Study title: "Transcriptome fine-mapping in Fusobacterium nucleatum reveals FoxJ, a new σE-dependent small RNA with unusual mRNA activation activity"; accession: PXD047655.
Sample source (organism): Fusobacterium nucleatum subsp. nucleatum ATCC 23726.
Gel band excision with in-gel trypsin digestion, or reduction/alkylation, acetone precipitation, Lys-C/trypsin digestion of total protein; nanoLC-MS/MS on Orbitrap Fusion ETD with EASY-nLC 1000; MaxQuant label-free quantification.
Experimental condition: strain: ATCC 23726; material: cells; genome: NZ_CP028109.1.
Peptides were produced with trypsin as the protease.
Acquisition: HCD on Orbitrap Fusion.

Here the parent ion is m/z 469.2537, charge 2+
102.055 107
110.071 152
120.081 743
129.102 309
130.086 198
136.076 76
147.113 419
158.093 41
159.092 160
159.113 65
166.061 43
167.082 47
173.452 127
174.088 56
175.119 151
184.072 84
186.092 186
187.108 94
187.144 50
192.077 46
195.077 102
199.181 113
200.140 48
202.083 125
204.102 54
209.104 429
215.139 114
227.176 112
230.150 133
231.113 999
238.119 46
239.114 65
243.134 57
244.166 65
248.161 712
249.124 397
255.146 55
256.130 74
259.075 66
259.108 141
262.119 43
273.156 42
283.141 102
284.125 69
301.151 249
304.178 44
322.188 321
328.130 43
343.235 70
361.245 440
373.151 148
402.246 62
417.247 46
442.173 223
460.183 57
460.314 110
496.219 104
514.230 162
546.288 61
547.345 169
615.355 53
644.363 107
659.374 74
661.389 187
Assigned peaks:
- 147.113: y1
- 248.161: y2
- 361.245: y3
- 460.314: y4
- 547.345: y5
- 661.389: y6
- 129.102: y1-18
- 130.086: y1-17
- 230.150: y2-18
- 343.235: y3-18
- 644.363: y6-17
- 259.108: b2-18
- 373.151: b3-18
- 460.183: b4-18
- 102.055: a1
- 249.124: a2
- 159.113: internal SV-28
- 174.088: internal NS-28
- 184.072: internal NS-18
- 187.108: internal SV
- 187.144: internal LT-28
- 202.083: internal NS
- 215.139: internal LT
- 262.119: internal FN
- 283.141: internal NSV-18
- 301.151: internal NSV
- 120.081: Imm-F
Top candidate: EFNSVLTK [confident]
Mods: none
Molecular formula: C42H68N10O14
Theoretical neutral mass: 936.4916 Da
Error: +1.3 ppm
Matched intensity: 54%
Backbone bonds with an ion: 6 of 7
Protein: DUF5105 domain-containing protein (HMPREF0397_0338, D5RAV3)
Protein positions: 35-42
Species: Fusobacterium nucleatum
Measured neutral mass: 936.493 Da
Stretches of unproven order: E1-F2